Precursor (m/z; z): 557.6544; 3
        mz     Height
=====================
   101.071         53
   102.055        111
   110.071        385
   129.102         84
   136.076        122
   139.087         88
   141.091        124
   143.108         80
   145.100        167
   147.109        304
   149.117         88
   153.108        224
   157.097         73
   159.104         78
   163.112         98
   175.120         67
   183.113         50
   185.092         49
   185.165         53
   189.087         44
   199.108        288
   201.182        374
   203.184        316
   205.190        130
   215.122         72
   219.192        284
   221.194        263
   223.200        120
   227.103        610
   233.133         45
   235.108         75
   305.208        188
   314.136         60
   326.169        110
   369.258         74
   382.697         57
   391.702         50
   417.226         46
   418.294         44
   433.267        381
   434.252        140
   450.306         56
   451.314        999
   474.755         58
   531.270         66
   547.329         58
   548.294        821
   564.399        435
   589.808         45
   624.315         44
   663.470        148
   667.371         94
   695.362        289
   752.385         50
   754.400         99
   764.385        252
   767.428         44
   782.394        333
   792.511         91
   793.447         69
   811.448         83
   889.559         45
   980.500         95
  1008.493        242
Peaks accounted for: {"451.31": "y1 +K[iTRAQ8plex]", "564.40": "y2 +L", "663.47": "y3 +V", "792.51": "y4 +E", "889.56": "y5 +P", "433.27": "b1 +[iTRAQ8plex]-Q", "548.29": "b2 +D", "695.36": "b3 +F", "782.39": "b4 +S", "1008.49": "b6 +PE", "531.27": "b2-NH3", "764.39": "b4-H2O", "667.37": "a3", "754.40": "a4", "980.50": "a6", "326.17": "internal PEV", "101.07": "immonium Q", "102.06": "immonium E", "305.21": "whole tag"}
Peptide call: [iTRAQ8plex]-QDFSPEVLK[iTRAQ8plex], probability 0.99
Elemental formula: C62[13C]14H123N17[15N]2O22
Calculated monoisotopic mass: 1669.9500 Da
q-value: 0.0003

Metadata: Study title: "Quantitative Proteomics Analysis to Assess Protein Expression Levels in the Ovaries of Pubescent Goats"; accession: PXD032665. The sample was sourced from Capra hircus. Conditions of this sample: strain: Anhui white goat; material: ovary; itraq mix: prepubertal and pubertal ovaries. Proteins were subjected to digestion with trypsin. MS/MS acquired on Q Exactive HF.